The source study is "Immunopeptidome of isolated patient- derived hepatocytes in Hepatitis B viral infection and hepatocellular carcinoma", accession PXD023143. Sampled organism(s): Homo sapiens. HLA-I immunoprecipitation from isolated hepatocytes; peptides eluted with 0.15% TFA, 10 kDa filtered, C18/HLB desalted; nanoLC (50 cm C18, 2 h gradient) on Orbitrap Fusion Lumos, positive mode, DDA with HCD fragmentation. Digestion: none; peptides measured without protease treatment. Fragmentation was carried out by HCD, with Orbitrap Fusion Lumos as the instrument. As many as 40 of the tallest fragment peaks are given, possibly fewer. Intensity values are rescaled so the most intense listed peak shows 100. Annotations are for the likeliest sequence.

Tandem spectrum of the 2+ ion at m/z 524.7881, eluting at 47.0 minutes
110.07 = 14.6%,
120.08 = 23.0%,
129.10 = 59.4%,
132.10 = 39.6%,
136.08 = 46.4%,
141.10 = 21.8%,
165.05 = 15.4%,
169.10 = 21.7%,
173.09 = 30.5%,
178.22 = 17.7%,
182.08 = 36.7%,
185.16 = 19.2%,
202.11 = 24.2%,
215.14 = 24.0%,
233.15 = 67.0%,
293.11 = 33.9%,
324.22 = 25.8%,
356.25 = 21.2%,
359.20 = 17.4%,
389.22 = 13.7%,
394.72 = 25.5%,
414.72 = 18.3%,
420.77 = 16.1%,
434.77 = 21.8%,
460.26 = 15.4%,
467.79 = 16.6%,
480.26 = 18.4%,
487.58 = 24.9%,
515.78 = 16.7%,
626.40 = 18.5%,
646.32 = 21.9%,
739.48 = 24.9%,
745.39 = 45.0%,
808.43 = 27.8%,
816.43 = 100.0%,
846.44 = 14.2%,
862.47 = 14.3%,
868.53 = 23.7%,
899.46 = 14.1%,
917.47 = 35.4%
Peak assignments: 132.10 [y1]; 136.08 [Imm-Y]; 141.10 [a2]; 169.10 [b2]; 173.09 [internal AT]; 215.14 [y2-H2O]; 233.15 [y2]; 389.22 [internal PYK]; 460.26 [b4]; 480.26 [y9-H2O^2+]; 515.78 [parent-H2O^2+]; 646.32 [b6]; 745.39 [b7]; 816.43 [b8]; 862.47 [y8-H2O]; 899.46 [b9-H2O]; 917.47 [b9]
Leading candidate: APYKGEVATL 0.99
Mods: none; Molecular formula: C48H77N11O15; Precursor error: +1.5 ppm; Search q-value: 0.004; Source protein: Dihydropyrimidinase (DPYS, Q14117); Residues whose order the peaks leave open: A1-P2, Y3-K4, G5-E6